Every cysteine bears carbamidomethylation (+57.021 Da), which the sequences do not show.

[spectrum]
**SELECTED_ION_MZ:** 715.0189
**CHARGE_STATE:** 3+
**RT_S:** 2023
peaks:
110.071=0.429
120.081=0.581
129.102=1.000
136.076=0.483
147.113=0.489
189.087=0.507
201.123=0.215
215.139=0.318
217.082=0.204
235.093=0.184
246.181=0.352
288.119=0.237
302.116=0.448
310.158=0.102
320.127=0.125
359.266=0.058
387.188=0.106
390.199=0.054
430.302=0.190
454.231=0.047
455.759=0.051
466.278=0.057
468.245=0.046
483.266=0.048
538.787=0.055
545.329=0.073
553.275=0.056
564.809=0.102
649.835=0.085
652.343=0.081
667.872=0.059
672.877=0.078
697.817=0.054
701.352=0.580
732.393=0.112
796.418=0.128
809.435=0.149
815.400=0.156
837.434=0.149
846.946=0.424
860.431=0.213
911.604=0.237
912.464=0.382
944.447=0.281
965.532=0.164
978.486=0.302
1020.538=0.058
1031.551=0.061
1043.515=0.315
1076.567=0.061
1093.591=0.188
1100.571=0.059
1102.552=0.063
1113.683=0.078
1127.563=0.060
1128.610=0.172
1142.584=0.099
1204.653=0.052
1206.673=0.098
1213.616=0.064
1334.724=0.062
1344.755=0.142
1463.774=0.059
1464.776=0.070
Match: STMMTQEQIQKEYDALVK (confidence 99%)
PTMs: none; Chemical formula: C91H151N23O32S2; Error: +0.5 ppm; Bonds covered: 15 of 17; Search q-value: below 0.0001; Source protein: Unconventional myosin-VI (MYO6, Q9UM54); Organism: Homo sapiens; Stretches of unproven order: S1-T2, E12-Y13
Peaks accounted for: {"y1-H2O": 129.102, "Imm-Y": 136.076, "y1": 147.113, "b2": 189.087, "y2": 246.181, "b3-H2O": 302.116, "b3": 320.127, "y3": 359.266, "y4": 430.302, "y8++": 483.266, "y9-NH3++": 538.787, "y5": 545.329, "y11++": 667.872, "y12++": 732.393, "y13++": 796.418, "y7": 837.434, "y14++": 846.946, "y15++": 912.464, "y8": 965.532, "y9-NH3": 1076.567, "y9": 1093.591, "y10": 1206.673, "y11": 1334.724, "y12": 1463.774, "y12 M+1": 1464.776}

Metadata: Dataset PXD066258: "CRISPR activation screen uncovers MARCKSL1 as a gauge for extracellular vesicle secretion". The sample was obtained from Homo sapiens. enzyme=trypsin. Fragmentation | HCD.